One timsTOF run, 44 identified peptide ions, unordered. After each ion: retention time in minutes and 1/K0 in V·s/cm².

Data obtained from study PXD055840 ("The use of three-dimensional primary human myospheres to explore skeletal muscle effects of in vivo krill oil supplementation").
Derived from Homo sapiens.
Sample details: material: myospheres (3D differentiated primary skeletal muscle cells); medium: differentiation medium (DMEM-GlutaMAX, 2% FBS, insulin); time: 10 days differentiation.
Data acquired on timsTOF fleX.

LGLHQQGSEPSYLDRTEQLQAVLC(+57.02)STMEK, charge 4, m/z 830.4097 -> 1/K0 1.015, RT 34.0 min
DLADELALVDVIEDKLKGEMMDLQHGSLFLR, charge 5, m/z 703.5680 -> 1/K0 0.940, RT 42.1 min
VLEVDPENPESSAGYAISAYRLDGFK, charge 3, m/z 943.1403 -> 1/K0 1.125, RT 34.5 min
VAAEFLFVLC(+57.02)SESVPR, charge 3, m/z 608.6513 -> 1/K0 0.864, RT 41.4 min
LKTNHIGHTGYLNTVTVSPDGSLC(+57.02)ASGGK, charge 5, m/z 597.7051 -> 1/K0 0.907, RT 20.3 min
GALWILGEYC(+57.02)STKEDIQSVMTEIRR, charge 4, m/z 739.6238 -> 1/K0 0.949, RT 40.7 min
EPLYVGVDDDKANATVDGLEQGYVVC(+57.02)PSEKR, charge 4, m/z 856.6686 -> 1/K0 1.030, RT 29.8 min
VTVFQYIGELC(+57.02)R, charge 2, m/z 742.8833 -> 1/K0 0.975, RT 38.9 min
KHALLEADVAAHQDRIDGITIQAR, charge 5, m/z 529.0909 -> 1/K0 0.856, RT 22.2 min
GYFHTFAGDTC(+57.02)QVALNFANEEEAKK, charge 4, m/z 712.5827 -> 1/K0 0.930, RT 31.4 min
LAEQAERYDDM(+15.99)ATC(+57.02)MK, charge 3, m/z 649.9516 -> 1/K0 0.864, RT 15.3 min
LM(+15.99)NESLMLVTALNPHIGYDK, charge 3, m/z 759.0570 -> 1/K0 1.023, RT 35.7 min
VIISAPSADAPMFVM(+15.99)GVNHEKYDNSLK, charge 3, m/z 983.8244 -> 1/K0 1.050, RT 29.4 min
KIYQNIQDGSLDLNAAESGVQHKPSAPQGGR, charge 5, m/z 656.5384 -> 1/K0 0.936, RT 21.1 min
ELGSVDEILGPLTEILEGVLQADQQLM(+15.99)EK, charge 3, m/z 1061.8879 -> 1/K0 1.152, RT 42.2 min
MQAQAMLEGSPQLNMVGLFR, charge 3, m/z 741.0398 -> 1/K0 0.882, RT 39.8 min
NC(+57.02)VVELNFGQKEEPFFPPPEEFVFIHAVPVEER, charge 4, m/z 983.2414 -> 1/K0 1.094, RT 41.2 min
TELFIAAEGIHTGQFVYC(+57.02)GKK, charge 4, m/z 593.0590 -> 1/K0 0.873, RT 30.3 min
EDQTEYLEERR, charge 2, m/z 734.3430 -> 1/K0 0.968, RT 12.9 min
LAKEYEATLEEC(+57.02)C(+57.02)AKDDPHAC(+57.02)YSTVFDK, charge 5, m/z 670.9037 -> 1/K0 0.910, RT 23.6 min
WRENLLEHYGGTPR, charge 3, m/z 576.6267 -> 1/K0 0.880, RT 20.5 min
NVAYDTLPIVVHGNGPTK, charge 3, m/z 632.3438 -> 1/K0 0.908, RT 26.9 min
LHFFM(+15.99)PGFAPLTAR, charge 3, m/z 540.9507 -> 1/K0 0.867, RT 33.1 min
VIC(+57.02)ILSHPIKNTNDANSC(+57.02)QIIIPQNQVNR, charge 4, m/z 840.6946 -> 1/K0 1.007, RT 27.3 min
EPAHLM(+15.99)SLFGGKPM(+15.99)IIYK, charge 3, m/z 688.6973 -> 1/K0 0.923, RT 27.3 min
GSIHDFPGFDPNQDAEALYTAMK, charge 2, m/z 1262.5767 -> 1/K0 1.267, RT 36.3 min
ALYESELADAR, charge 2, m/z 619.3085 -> 1/K0 0.925, RT 21.4 min
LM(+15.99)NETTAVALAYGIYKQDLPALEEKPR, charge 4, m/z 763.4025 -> 1/K0 1.016, RT 36.6 min
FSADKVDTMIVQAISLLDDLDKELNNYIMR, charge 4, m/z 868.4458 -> 1/K0 1.037, RT 42.2 min
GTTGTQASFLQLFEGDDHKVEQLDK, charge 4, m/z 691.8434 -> 1/K0 0.866, RT 33.8 min
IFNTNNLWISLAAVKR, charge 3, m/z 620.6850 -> 1/K0 0.878, RT 36.7 min
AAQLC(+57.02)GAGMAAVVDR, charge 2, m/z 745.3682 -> 1/K0 0.997, RT 24.5 min
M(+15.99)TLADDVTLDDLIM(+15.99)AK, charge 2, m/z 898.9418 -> 1/K0 1.119, RT 36.7 min
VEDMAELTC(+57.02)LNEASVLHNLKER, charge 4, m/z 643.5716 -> 1/K0 0.887, RT 32.3 min
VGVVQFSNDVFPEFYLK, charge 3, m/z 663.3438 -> 1/K0 0.896, RT 41.3 min
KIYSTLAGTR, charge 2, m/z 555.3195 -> 1/K0 0.858, RT 11.7 min
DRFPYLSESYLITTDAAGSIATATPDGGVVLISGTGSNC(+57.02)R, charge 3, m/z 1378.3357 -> 1/K0 1.217, RT 41.1 min
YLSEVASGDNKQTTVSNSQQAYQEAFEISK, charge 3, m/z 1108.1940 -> 1/K0 1.042, RT 27.4 min
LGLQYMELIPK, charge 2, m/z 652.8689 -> 1/K0 0.954, RT 36.7 min
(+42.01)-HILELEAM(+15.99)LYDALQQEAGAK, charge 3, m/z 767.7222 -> 1/K0 0.913, RT 31.6 min
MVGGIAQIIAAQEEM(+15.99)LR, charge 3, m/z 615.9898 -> 1/K0 0.857, RT 38.8 min
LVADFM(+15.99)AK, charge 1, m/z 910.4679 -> 1/K0 1.263, RT 17.7 min
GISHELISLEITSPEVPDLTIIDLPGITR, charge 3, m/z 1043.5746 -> 1/K0 1.055, RT 42.0 min
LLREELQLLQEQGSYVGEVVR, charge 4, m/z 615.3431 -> 1/K0 0.885, RT 36.0 min